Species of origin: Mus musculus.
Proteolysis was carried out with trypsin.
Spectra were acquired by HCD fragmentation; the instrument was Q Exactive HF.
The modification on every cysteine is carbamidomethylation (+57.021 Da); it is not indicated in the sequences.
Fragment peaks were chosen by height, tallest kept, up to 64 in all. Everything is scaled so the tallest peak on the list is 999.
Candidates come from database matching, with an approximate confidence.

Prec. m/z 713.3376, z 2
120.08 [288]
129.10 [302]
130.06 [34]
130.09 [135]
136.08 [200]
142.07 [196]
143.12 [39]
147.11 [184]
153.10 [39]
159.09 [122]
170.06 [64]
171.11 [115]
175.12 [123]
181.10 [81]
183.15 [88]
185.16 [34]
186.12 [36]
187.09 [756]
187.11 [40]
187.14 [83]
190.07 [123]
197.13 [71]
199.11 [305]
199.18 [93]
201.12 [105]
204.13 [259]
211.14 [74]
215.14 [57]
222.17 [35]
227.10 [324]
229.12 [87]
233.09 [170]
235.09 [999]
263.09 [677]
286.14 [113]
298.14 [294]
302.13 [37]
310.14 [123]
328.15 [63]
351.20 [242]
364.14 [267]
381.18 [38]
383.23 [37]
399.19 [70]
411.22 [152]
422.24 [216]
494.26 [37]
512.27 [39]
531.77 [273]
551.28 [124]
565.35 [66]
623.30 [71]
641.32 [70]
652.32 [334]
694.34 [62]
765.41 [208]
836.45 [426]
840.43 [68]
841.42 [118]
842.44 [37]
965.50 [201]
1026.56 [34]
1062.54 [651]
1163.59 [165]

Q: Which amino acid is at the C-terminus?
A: That is lysine (K).

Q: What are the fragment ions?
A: 120.08 [F immonium], 129.10 [y1-H2O], 130.09 [y1-NH3], 147.11 [y1], 171.11 [int(TP-CO)], 181.10 [int(TP-H2O)], 186.12 [y2-H2O], 187.11 [y2-NH3], 187.14 [int(LT-CO)], 197.13 [int(LT-H2O)], 199.11 [int(TP)], 204.13 [y2], 215.14 [int(LT)], 227.10 [int(PE)], 233.09 [int(MT)], 235.09 [a2], 263.09 [b2], 298.14 [int(PEA)], 302.13 [int(TEA)], 310.14 [int(TPE-H2O)], 328.15 [int(TPE)], 351.20 [y3], 364.14 [b3], 399.19 [int(TPEA)], 411.22 [int(PEAL)], 422.24 [y4], 512.27 [int(PEALT)], 531.77 [y10²⁺], 551.28 [y5], 641.32 [int(PEALTE)], 652.32 [y6], 765.41 [y7], 836.45 [y8], 965.50 [y9], 1062.54 [y10], 1163.59 [y11]

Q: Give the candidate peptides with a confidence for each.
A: MMTPEALTEAFGK 99%

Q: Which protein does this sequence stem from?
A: 5'-nucleotidase domain-containing protein 1 (Nt5dc1, Q8C5P5), residues 93 to 105.